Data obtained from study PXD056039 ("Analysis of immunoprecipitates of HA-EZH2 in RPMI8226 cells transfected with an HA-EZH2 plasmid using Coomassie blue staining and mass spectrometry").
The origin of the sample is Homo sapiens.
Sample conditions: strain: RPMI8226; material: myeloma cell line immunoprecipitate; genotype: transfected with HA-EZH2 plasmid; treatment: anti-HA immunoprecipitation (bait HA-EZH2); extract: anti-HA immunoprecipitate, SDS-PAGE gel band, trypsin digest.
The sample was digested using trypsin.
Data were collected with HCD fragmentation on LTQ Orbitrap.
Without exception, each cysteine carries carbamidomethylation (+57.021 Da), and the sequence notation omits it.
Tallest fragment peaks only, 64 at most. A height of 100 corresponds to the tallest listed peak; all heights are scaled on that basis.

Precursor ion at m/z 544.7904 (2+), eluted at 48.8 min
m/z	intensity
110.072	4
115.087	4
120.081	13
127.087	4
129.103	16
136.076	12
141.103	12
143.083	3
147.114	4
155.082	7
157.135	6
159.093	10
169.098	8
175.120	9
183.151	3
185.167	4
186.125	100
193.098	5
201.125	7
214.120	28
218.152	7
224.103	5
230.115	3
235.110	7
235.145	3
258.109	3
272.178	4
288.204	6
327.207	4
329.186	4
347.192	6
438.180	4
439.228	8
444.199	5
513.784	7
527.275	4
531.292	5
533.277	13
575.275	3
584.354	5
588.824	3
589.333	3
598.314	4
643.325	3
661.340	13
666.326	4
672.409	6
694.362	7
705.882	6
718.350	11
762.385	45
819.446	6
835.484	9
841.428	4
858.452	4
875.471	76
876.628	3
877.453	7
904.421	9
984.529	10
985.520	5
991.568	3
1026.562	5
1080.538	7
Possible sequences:
- NVITQWEAK (confidence 99%)
Modifications: none
Calculated mass: 1087.5662 Da
Intensity explained: 55%
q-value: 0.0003
Source protein: G kinase-anchoring protein 1 (GKAP1, Q5VSY0)
Position in protein: 274-282
Order taken from the database: N1-V2
Peaks accounted for:
110.072	4	unassigned
115.087	4	unassigned
120.081	13	unassigned
127.087	4	unassigned
129.103	16	y1-18
136.076	12	unassigned
141.103	12	unassigned
143.083	3	unassigned
147.114	4	y1
155.082	7	unassigned
157.135	6	unassigned
159.093	10	imm W
169.098	8	unassigned
175.120	9	unassigned
183.151	3	unassigned
185.167	4	unassigned
186.125	100	a2
193.098	5	unassigned
201.125	7	y2-17
214.120	28	b2
218.152	7	y2
224.103	5	unassigned
230.115	3	int(TQ)
235.110	7	unassigned
235.145	3	unassigned
258.109	3	unassigned
272.178	4	unassigned
288.204	6	unassigned
327.207	4	b3
329.186	4	y3-18
347.192	6	y3
438.180	4	unassigned
439.228	8	unassigned
444.199	5	unassigned
513.784	7	unassigned
527.275	4	unassigned
531.292	5	unassigned
533.277	13	y4
575.275	3	unassigned
584.354	5	unassigned
588.824	3	unassigned
589.333	3	unassigned
598.314	4	unassigned
643.325	3	y5-18
661.340	13	y5
666.326	4	unassigned
672.409	6	unassigned
694.362	7	unassigned
705.882	6	unassigned
718.350	11	unassigned
762.385	45	y6
819.446	6	unassigned
835.484	9	unassigned
841.428	4	unassigned
858.452	4	y7-17
875.471	76	y7
876.628	3	unassigned
877.453	7	unassigned
904.421	9	unassigned
984.529	10	unassigned
985.520	5	unassigned
991.568	3	unassigned
1026.562	5	unassigned
1080.538	7	unassigned